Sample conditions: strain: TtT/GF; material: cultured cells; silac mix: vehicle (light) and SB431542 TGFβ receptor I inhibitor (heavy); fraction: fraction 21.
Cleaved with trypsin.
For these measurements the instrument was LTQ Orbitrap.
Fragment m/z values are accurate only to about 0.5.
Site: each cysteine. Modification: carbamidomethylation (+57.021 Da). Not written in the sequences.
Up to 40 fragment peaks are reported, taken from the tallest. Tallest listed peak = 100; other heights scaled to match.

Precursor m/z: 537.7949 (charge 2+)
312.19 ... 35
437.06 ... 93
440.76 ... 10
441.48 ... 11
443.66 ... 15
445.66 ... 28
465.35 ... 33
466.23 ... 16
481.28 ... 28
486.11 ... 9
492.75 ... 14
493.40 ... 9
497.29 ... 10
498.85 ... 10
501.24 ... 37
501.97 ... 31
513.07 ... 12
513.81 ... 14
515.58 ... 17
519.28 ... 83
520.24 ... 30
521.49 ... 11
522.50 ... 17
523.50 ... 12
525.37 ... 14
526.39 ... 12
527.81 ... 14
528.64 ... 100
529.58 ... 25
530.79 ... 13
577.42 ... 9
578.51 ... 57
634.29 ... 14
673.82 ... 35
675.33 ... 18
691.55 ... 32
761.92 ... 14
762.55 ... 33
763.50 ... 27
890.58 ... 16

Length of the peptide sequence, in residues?
Residue count: 9.

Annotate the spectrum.
312.19 = y2, 441.48 = y3, 578.51 = y4, 691.55 = y5, 762.55 = y6, 890.58 = y7, 497.29 = b5, 634.29 = b6, 528.64 = p-H2O^2+

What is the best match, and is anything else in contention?
  LAQALHEMR[+6.0201] (confident, 99%)

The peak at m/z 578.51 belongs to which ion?
Identity of m/z 578.51: y4 - the last 4 residues (HEMR), charge 1+.

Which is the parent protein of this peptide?
Lamin-B1 (Lmnb1, P14733), residues 243 to 251.

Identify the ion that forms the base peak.
m/z: 528.64 | Ion: p-H2O^2+ | Description: the whole peptide after loss of water

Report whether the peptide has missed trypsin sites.
Missed cleavages: none.